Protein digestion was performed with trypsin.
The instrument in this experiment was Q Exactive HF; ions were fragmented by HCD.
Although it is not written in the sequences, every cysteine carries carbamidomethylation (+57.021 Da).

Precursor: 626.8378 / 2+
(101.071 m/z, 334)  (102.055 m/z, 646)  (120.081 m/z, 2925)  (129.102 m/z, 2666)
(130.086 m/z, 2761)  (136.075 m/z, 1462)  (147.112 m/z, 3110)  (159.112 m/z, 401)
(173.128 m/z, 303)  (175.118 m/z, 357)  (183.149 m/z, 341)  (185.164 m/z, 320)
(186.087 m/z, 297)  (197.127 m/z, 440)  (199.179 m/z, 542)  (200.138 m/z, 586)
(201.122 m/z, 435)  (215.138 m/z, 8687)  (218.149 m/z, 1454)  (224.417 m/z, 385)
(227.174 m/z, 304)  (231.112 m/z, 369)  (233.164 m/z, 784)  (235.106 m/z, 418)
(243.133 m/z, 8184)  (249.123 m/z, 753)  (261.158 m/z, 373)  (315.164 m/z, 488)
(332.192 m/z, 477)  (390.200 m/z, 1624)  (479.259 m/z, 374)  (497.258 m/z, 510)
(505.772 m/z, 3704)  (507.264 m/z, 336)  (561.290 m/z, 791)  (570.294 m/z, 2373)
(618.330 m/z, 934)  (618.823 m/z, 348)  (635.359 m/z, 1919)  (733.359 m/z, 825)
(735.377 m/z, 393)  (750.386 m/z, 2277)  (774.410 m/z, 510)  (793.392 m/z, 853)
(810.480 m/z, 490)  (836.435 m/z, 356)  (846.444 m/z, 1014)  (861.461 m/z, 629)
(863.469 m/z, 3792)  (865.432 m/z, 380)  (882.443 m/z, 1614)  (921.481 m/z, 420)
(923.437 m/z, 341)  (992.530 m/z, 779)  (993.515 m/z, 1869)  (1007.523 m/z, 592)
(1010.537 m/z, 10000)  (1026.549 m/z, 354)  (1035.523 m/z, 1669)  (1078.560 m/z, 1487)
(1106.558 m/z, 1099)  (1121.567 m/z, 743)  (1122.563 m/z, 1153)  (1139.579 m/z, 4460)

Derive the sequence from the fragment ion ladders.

The precursor at m/z 626.8378 with charge 2+ has a neutral mass of 1251.661 Da.

Here is the y series, read from the C-terminus and starting from water plus a proton (19.018):
y1 147.112: +128.094 = K
y2 218.149: +71.037 = A
y3 332.192: +114.043 = N
y4 479.259: +147.067 = F
y5 635.359: +156.100 = R
y6 750.386: +115.027 = D
y7 863.469: +113.083 = L/I
y8 1010.537: +147.068 = F
y9 1139.579: +129.042 = E
Subtract the last y ion from the whole peptide (MH+): 113.09 = L/I

Stepping through the b ions from the N-terminus, beginning from a proton (1.007):
b2 243.133: +242.126 = a mass that would fit E + L/I, or K + N
b3 390.200: +147.067 = F
b 774.410: +384.210 = an unassigned stretch
b 921.481: +147.071 = F
b 1035.523: +114.042 = N
b 1106.558: +71.035 = A
Remaining mass between the last b ion and MH+ - H2O: 128.10 = K

Match = IEFLDRFNAK, mass (calc.) = 1251.661 Da. The ladders do not distinguish L from I.

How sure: very strong
What each peak is: 102.055 imm(E), 120.081 imm(F), 129.102 y1-H2O, 130.086 y1-NH3, 147.112 y1, 186.087 internal NA, 200.138 y2-H2O, 201.122 y2-NH3, 215.138 a2, 218.149 y2, 233.164 internal FL-CO, 243.133 b2, 261.158 internal FL, 315.164 y3-NH3, 332.192 y3, 390.200 b3, 479.259 y4, 497.258 y8-NH3^2, 505.772 y8^2, 561.290 y9-H2O^2, 570.294 y9^2, 635.359 y5, 733.359 y6-NH3, 750.386 y6, 774.410 b6, 846.444 y7-NH3, 863.469 y7, 921.481 b7, 992.530 y8-H2O, 993.515 y8-NH3, 1007.523 a8, 1010.537 y8, 1035.523 b8, 1078.560 a9, 1106.558 b9, 1121.567 y9-H2O, 1122.563 y9-NH3, 1139.579 y9